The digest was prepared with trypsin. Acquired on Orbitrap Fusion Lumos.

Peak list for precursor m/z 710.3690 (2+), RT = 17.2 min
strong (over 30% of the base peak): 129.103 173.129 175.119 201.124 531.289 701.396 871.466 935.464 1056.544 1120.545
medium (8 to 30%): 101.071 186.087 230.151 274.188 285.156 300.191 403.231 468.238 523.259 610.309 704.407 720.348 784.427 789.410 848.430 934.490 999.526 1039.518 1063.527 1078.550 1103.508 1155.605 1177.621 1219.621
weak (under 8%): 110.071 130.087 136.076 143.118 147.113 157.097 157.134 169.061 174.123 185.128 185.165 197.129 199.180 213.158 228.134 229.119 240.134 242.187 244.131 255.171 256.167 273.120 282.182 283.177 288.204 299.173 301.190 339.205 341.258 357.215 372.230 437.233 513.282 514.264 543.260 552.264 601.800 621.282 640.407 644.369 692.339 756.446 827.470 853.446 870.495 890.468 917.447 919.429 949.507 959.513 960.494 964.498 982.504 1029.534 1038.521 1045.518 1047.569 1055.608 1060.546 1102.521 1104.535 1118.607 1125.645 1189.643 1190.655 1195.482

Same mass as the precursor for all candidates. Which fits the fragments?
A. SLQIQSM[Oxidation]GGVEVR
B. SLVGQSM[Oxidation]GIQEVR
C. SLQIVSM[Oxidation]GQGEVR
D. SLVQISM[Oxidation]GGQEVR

The answer is SLVGQSM[Oxidation]GIQEVR, option B. Tally of matched b and y ions: 6 for A, 16 for B, 7 for C and 9 for D.

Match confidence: high
Peaks accounted for:
  175.12 y(1)
  274.19 y(2)
  403.23 y(3)
  531.29 y(4)
  644.37 y(5)
  701.40 y(6)
  848.43 y(7)
  935.46 y(8)
  468.24 y(8)++
  1063.53 y(9)
  1120.55 y(10)
  1219.62 y(11)
  610.31 y(11)++
  201.12 b(2)
  300.19 b(3)
  357.22 b(4)
  513.28 y(4)-H2O
  514.26 y(4)-NH3
  784.43 y(7)-CH4SO
  871.47 y(8)-CH4SO
  917.45 y(8)-H2O
  999.53 y(9)-CH4SO
  1045.52 y(9)-H2O
  523.26 y(9)-H2O++
  1056.54 y(10)-CH4SO
  1103.51 y(10)-NH3
  552.26 y(10)-NH3++
  601.80 y(11)-NH3++
  282.18 b(3)-H2O
  339.21 b(4)-H2O
  173.13 a(2)
  129.10 internal-VG-CO
  157.10 internal-VG
  185.17 internal-LV-CO
  186.09 internal-GQ
  213.16 internal-LV
  229.12 internal-EV
  273.12 internal-GQS
  285.16 internal-VGQ
  299.17 internal-GIQ
  101.07 imm(Q)